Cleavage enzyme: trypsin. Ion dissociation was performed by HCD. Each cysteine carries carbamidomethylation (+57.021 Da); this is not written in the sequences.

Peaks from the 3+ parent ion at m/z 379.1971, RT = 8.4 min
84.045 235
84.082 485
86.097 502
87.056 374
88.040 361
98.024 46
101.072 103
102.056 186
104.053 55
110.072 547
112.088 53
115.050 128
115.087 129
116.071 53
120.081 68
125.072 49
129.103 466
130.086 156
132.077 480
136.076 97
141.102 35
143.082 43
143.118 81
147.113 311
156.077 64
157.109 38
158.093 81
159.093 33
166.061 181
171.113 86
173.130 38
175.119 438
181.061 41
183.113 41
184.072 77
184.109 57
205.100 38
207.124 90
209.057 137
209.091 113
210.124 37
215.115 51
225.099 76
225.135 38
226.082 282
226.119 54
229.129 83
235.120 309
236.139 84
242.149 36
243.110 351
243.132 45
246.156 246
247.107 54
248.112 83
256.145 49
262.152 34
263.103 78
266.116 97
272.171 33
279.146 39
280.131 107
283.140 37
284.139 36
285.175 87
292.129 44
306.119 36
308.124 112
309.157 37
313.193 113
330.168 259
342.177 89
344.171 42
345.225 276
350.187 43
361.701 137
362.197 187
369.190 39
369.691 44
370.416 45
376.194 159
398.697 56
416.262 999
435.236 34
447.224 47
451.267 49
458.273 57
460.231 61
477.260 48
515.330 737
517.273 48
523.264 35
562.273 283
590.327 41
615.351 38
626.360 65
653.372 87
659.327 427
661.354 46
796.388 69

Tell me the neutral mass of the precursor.
1134.569 Da, found by subtracting 1.00728 from the m/z and multiplying the difference by 3.

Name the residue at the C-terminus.
Arginine (R).

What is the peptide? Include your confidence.
NKPHPWNSR (99%)

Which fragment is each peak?
84.082 is Imm-K-17, 87.056 is a1, 110.072 is Imm-H, 112.088 is Imm-R-17, 157.109 is y1-18, 158.093 is y1-17, 159.093 is Imm-W, 175.119 is y1, 225.135 is b2-18, 226.119 is b2-17, 262.152 is y2, 279.146 is b5-17(2+), 330.168 is y5(2+), 376.194 is y3, 398.697 is y6(2+), 447.224 is y7(2+), 460.231 is b4-17, 477.260 is b4, 562.273 is y4, 659.327 is y5, 796.388 is y6

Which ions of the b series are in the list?
b4.

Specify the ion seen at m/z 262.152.
The ion y2 gives the peak at m/z 262.152; it corresponds to the last 2 residues (SR), charge 1+.

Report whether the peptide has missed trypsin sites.
No missed sites.